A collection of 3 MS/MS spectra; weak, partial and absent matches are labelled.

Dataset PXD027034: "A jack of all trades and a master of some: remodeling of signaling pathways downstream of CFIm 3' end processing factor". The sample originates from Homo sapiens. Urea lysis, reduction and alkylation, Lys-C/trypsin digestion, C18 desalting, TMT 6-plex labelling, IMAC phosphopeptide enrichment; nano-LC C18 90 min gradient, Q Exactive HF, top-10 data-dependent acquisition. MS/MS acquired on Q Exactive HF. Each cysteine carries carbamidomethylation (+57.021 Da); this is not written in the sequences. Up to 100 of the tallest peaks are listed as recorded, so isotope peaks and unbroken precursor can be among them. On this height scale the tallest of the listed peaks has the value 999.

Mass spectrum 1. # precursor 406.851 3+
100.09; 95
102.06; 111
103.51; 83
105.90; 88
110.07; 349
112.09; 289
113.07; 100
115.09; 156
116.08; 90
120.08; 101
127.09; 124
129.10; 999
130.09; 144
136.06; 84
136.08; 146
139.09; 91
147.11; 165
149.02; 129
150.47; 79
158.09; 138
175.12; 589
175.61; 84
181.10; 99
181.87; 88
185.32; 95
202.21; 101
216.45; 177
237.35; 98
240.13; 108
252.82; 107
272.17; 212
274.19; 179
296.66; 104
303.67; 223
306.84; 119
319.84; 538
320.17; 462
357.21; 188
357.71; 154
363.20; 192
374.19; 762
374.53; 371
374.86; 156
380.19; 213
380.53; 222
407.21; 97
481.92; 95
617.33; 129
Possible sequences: not identified

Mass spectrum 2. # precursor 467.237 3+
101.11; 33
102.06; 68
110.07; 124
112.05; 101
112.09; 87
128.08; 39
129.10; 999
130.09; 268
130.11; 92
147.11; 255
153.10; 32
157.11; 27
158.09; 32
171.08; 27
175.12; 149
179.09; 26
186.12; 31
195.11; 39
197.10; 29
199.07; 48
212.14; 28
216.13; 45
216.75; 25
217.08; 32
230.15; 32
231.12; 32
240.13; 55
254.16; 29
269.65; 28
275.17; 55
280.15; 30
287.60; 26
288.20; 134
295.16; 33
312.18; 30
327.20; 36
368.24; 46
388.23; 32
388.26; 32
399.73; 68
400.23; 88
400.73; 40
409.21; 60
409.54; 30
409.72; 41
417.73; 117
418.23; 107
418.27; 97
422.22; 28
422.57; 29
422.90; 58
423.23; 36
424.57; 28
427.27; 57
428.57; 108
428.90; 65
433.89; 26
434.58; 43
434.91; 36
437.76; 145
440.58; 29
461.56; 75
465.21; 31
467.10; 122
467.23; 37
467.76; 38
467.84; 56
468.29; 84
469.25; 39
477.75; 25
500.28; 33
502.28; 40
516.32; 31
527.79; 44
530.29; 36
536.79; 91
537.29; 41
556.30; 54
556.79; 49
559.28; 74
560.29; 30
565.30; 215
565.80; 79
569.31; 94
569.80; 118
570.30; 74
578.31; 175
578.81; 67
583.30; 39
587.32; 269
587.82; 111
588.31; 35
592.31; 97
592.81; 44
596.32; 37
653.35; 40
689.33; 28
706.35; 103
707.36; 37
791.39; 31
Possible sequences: {"KTS[+79.9663]ESRDKLGAK": "highly likely, 85%", "KTSES[+79.9663]RDKLGAK": "less likely, 10%"}
Localization is not certain.
PTMs: phosphorylation on S3; Organism: Homo sapiens
Fragment annotation, taking the likeliest candidate: 129.10 y(1)-H2O+, 587.32 y(11)-H3PO4++, 130.09 y(1)-NH3+, 147.11 y(1)+, 578.31 b(11)-H3PO4++, 437.76 y(8)++, 587.82 y(11)-H3PO4++ iso1, 130.11 y(1)-H2O+ iso1, 536.79 y(10)-H3PO4++, 400.23 int RDK, 112.09 imm(R-NH3), 461.56 precursor-NH3+++, 102.06 imm(E), 578.81 b(11)-H3PO4++ iso1, 275.17 y(3)+, 434.58 precursor-H3PO4+++, 537.29 y(10)-H3PO4++ iso1, 502.28 y(9)++, 434.91 precursor-H3PO4+++ iso1, 588.31 y(11)-H3PO4++ iso2, 101.11 a(1)+, 230.15 b(2)+, 388.26 y(4)+, 212.14 b(2)-H2O+

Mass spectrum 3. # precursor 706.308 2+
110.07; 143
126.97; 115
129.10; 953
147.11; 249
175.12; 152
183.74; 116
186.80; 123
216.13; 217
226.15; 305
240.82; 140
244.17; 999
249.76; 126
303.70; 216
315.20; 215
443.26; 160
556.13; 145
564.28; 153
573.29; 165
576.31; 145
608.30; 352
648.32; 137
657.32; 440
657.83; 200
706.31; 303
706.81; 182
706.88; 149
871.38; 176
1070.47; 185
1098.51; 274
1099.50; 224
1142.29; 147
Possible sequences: unknown